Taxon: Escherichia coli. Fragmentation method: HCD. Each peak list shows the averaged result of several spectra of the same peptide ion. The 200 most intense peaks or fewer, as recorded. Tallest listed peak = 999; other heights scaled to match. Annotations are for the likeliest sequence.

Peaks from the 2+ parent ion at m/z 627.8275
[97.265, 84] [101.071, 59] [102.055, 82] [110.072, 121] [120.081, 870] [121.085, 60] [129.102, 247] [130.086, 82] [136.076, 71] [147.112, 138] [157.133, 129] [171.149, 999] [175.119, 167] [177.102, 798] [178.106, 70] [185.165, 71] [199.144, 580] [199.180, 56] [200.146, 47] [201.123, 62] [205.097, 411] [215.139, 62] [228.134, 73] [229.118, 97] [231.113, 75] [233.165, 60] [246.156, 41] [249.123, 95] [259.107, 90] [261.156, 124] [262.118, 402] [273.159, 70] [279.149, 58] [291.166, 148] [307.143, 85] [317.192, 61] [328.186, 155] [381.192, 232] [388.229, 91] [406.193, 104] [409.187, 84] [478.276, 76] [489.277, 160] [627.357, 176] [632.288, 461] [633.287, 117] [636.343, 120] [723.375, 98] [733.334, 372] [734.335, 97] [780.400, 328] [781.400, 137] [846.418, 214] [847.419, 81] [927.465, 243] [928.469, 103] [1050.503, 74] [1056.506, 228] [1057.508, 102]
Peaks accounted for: 171.15 = a2; 120.08 = F immonium; 177.10 = internal-FG-CO; 199.14 = b2; 205.10 = internal-FG; 780.40 = y8; 927.47 = y9; 1056.51 = y10; 175.12 = y1; 489.28 = y5; 328.19 = b3; 781.40 = y8 13C; 636.34 = y6; 928.47 = y9 13C; 1057.51 = y10 13C; 723.38 = y7; 229.12 = internal-VE; 249.12 = internal-FT; 388.23 = y4; 102.06 = E immonium; 231.11 = internal-FT-H2O; 178.11 = internal-FG-CO 13C; 201.12 = internal-VE-CO; 317.19 = y3; 121.09 = F immonium 13C; 200.15 = b2 13C; 246.16 = y2
Proposed sequence: VVEFGSFTAAAR
Estimated probability: 0.99
Modified residues: none; Formula: C57H87N15O17; Explained intensity: 59%; Bonds covered: 10 of 11; Protein match: HTH-type transcriptional activator AaeR (aaeR, P67662); Protein's organism: Escherichia coli